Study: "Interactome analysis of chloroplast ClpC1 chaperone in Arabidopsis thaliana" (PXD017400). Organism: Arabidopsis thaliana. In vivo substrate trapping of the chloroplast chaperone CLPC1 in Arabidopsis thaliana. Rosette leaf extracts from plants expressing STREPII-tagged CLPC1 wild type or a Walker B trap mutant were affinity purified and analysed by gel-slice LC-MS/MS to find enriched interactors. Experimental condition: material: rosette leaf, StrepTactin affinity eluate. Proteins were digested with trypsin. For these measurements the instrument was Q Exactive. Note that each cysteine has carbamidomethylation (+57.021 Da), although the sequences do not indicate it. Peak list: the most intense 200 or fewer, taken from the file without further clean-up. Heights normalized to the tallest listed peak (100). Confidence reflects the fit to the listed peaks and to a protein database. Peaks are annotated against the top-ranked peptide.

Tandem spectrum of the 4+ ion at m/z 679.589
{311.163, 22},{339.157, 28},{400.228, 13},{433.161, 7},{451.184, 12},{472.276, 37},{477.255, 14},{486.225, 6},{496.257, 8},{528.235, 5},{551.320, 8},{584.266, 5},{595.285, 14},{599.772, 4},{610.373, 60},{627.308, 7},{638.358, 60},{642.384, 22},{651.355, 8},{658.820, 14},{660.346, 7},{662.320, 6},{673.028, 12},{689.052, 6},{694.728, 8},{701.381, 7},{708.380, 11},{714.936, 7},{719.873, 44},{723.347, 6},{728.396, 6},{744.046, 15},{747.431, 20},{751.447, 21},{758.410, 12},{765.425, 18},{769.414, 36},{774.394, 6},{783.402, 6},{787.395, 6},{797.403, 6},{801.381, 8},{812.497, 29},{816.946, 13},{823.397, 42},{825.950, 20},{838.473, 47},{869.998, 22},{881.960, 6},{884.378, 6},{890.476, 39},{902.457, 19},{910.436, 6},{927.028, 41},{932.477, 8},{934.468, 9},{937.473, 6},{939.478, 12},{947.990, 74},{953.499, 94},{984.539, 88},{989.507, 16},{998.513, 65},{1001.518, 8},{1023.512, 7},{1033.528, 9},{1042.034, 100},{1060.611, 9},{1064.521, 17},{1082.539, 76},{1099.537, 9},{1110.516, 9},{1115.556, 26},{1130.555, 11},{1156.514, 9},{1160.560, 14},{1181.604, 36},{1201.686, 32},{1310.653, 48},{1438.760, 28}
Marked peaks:
m/z 551.32: y4
m/z 638.36: y5
m/z 751.45: y6
m/z 838.47: y7
m/z 953.50: y8
m/z 477.26: y8(2+)
m/z 1082.54: y9
m/z 1181.60: y10
m/z 1310.65: y11
m/z 1438.76: y12
m/z 719.87: y12(2+)
m/z 769.41: y13(2+)
m/z 825.95: y14(2+)
m/z 890.48: y15(2+)
m/z 947.99: y16(2+)
m/z 998.51: y17(2+)
m/z 1042.03: y18(2+)
m/z 1115.56: y19(2+)
m/z 744.05: y19(3+)
m/z 486.23: b4
m/z 311.16: y5-NH3(2+)
m/z 1064.52: y9-H2O
m/z 816.95: y14-H2O(2+)
m/z 881.96: y15-NH3(2+)
m/z 939.48: y16-NH3(2+)
m/z 989.51: y17-H2O(2+)
m/z 1033.53: y18-NH3(2+)
m/z 433.16: internal-STDE
m/z 451.18: internal-FSTD
Candidates, best first:
  ENLEFSTDELVKEVEN[Deamidated]SISEFKK | high, 99%
PTMs: deamidation on N16
Calculated monoisotopic mass: 2714.3174 Da
Matched intensity: 56%
Bond coverage: 16 of 22
Observed mass: 2714.327 Da